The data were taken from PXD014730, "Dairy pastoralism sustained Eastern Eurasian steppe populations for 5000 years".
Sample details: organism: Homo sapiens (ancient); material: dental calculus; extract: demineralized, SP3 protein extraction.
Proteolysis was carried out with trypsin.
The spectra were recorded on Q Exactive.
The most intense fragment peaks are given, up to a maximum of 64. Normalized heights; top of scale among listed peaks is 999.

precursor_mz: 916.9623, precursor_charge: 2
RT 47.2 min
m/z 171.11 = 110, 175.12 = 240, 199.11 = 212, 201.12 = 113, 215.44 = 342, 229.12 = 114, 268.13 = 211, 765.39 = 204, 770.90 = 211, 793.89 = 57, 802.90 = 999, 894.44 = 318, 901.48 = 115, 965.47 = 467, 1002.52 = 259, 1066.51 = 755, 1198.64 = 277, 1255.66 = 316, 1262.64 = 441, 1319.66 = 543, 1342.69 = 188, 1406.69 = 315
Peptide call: VEPTSGPVTAETVM[Oxidation]AATR 99%
Modifications: oxidation on M14
Chemical formula: C76H129N21O29S
Calculated monoisotopic mass: 1831.8986 Da
Precursor error: +6.3 ppm
Share of listed intensity explained: 92%
Cleavages seen: 9 of 17
Neutral mass: 1831.910 Da
Order not shown by the fragments: V1-E2, P3-T4, P7-V8, T12-T17
Fragment matches:
ion	m/z
internal PT-CO	171.11
y1	175.12
internal PT	199.11
a2	201.12
b2	229.12
y7	765.39
y16-CH4SO^2	770.90
y16-H2O^2	793.89
y16^2	802.90
y8	894.44
y9-CH4SO	901.48
y9	965.47
y10-CH4SO	1002.52
y10	1066.51
y12-CH4SO	1198.64
y13-CH4SO	1255.66
y12	1262.64
y13	1319.66
y14-CH4SO	1342.69
y14	1406.69